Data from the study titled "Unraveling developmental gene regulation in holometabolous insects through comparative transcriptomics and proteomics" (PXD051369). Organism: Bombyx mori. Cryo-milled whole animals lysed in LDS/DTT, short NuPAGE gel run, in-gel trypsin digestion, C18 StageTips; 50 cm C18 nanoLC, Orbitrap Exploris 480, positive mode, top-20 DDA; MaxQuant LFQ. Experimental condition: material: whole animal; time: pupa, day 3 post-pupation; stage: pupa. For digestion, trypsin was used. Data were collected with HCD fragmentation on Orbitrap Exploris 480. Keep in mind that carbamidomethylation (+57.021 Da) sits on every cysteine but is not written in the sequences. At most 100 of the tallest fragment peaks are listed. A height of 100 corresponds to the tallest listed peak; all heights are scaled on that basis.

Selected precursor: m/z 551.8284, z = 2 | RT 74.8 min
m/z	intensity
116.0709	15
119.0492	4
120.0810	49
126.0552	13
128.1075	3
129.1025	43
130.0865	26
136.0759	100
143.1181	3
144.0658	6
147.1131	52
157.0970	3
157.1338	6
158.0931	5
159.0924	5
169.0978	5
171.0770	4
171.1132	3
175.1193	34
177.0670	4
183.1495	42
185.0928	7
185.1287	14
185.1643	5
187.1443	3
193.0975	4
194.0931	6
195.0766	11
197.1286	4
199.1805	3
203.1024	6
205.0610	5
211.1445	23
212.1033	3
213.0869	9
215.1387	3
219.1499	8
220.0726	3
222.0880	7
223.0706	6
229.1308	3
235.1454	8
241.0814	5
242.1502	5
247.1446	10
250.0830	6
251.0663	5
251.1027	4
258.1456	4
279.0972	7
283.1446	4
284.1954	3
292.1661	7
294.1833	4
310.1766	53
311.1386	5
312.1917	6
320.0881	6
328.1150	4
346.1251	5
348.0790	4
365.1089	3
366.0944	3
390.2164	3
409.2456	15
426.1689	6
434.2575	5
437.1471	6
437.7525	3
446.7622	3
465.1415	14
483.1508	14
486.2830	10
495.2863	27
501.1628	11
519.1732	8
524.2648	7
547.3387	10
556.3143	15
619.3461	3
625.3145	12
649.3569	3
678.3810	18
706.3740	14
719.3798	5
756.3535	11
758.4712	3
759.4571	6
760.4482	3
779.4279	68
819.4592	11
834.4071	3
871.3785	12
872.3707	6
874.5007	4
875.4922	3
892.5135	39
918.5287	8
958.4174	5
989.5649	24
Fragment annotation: y1 = 175.1193, y3 = 434.2575, y4 = 547.3387, y5 = 678.3810, y6 = 779.4279, y6^2 = 390.2164, y7 = 892.5135, y7^2 = 446.7622, y8 = 989.5649, y8^2 = 495.2863, b2 = 211.1445, b5 = 556.3143, y1-NH3 = 158.0931, y7-H2O = 874.5007, y7-NH3 = 875.4922, y7-H2O^2 = 437.7525, y8-H2O^2 = 486.2830, a2 = 183.1495, internal PLT-H2O = 294.1833, internal PLT = 312.1917
Shortlist:
1. IPLTMLMKR | 99%
PTMs: none
Backbone bonds with an ion: 7 of 8
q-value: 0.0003
Taxon: Bombyx mori